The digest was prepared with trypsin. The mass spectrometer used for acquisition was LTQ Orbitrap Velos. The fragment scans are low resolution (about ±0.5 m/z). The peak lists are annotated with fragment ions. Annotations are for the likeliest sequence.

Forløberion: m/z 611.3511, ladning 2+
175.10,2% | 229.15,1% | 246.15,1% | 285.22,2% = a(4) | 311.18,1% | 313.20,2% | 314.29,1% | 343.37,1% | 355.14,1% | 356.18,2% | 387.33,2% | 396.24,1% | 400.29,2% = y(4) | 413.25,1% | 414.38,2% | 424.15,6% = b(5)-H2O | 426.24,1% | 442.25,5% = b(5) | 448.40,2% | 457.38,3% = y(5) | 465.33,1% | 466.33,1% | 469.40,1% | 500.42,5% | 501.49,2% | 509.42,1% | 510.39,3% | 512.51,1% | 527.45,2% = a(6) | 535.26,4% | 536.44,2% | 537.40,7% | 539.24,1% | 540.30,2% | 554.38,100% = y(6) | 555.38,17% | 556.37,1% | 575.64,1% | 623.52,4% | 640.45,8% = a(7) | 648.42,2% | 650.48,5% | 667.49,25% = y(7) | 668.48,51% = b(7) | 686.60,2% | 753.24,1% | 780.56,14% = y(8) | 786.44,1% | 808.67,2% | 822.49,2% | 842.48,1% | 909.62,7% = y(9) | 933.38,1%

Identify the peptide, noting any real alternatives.
AGALELLPGGPAR
Confidence: very high, 99%

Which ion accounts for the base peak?
The m/z 554.38 peak is y(6), meaning the last 6 residues (PGGPAR), charge 1+.

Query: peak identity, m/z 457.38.
mz=457.38; ion=y(5); description=the last 5 residues (GGPAR), charge 1+

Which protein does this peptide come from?
CCAAT/enhancer-binding protein delta (CEBPD, Q9N0J3), residues 83 to 95 (shared; other genes: 1).

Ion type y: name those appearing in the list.
y4, y5, y6, y7, y8 and y9.